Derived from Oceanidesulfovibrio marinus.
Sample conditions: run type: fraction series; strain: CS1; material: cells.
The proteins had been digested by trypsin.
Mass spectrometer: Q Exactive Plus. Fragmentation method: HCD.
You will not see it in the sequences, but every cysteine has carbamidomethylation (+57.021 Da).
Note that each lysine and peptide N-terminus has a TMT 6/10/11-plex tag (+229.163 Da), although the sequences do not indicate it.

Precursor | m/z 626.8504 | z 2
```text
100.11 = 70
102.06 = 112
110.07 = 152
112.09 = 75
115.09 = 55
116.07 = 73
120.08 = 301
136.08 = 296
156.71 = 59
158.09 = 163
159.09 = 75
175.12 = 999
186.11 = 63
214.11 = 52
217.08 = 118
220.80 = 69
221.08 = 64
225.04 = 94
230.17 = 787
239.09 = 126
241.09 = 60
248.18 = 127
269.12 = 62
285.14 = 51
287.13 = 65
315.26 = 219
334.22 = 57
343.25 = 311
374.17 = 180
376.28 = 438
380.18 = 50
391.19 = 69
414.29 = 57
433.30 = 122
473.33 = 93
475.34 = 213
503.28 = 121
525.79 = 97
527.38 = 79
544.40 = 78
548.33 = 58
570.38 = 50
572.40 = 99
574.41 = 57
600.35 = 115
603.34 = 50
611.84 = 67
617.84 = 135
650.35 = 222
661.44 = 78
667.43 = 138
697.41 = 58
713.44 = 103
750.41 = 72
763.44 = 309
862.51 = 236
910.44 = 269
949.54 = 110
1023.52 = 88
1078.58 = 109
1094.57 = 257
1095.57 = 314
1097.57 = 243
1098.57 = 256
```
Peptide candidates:
1. ICFLVSER (confidence 99%)
Error: +1.1 ppm
Intensity explained: 51%
Bond coverage: 7 of 7
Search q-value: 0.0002
Residues the ladder does not order: none
Assigned peaks: y1+ (175.12), intact tag (230.17), b1+ (343.25), b4+ (763.44), immonium F (120.08), y7+ (910.44), b5+ (862.51), b3+ (650.35), a1+ (315.26), y3-NH3+ (374.17), y1-NH3+ (158.09), precursor-H2O++ (617.84), b2+ (503.28), int SE (217.08), immonium E (102.06), b6+ (949.54), b7+ (1078.58), immonium R-NH3 (112.09), y6+ (750.41), y3+ (391.19), y2-NH3+ (287.13), y5+ (603.34)